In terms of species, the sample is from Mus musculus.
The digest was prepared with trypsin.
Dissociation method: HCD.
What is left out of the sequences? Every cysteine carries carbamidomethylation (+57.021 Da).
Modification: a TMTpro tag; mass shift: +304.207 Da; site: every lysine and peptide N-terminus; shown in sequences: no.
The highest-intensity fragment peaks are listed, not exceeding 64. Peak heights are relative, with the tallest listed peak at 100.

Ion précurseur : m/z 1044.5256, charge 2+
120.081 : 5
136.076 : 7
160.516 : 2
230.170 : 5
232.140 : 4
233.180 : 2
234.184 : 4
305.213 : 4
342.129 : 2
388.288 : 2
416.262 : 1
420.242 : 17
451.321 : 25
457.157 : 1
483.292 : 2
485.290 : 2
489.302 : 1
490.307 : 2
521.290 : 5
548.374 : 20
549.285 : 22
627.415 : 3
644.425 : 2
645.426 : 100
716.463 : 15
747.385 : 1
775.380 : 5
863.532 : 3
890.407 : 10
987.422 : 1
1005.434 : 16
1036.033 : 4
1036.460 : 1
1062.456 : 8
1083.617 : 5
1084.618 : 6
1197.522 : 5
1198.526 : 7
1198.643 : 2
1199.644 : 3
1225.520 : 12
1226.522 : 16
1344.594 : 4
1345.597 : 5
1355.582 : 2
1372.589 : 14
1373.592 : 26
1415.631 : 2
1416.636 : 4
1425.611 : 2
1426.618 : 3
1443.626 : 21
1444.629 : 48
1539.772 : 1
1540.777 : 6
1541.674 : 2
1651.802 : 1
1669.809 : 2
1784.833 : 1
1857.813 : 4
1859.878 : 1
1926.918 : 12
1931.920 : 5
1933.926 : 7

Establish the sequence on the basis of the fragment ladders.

A neutral mass of 2087.037 Da follows from the precursor at m/z 1044.5256 with charge 2+.

y-ion ladder, read starting at the C-terminus, from H2O plus a proton (19.018):
y1 451.321: +432.303 = K(+304.21)
y2 548.374: +97.053 = P
y3 645.426: +97.052 = P
y4 716.463: +71.037 = A
y5 863.532: +147.069 = F
y7 1083.617: +220.085 = a gap that could be G + Y
y8 1198.643: +115.026 = D
y? 1539.772: +341.129 = an unresolved gap
What is left from the last y ion to MH+: 548.27 = a gap that could be D + E, after taking off the terminal +304.21

b series, read from the N-terminus, starting from a proton (1.007):
b1 420.242: +419.235 = D with the terminal +304.21
b2 549.285: +129.043 = E
b4 775.380: +226.095 = a gap that could be E + P
b5 890.407: +115.027 = D
b6 1005.434: +115.027 = D
b7 1062.456: +57.022 = G
b8 1225.520: +163.064 = Y
b9 1372.589: +147.069 = F
b10 1443.626: +71.037 = A
From the final b ion to the whole peptide (MH+ minus water): 626.41 = an unresolved gap

The steps fix DE{226.095}DDGYFAPPK, where a mass stands for residues that they leave open.

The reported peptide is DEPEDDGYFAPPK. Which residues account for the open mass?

PE accounts for the 226.095 gap (calc. 226.095).
Calculated mass 2087.034 Da; observed 2087.037 Da.

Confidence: very strong, 99%
Peak labels: y(1)+ at 451.321 | y(2)+ at 548.374 | y(3)+ at 645.426 | y(4)+ at 716.463 | y(5)+ at 863.532 | y(7)+ at 1083.617 | y(8)+ at 1198.643 | y(11)+ at 1539.772 | b(1)+ at 420.242 | b(2)+ at 549.285 | b(4)+ at 775.380 | b(5)+ at 890.407 | b(6)+ at 1005.434 | b(7)+ at 1062.456 | b(8)+ at 1225.520 | b(9)+ at 1372.589 | b(10)+ at 1443.626 | y(3)-H2O+ at 627.415 | b(6)-H2O+ at 987.422 | b(10)-H2O+ at 1425.611 | a(2)+ at 521.290 | a(4)+ at 747.385 | a(8)+ at 1197.522 | a(9)+ at 1344.594 | a(10)+ at 1415.631 | PED internal at 342.129 | PEDD internal at 457.157 | imm F at 120.081 | imm Y at 136.076 | tag ion at 305.213 | y(7)+ 13C at 1084.618 | a(8)+ 13C at 1198.526 | y(8)+ 13C at 1199.644 | b(8)+ 13C at 1226.522 | a(9)+ 13C at 1345.597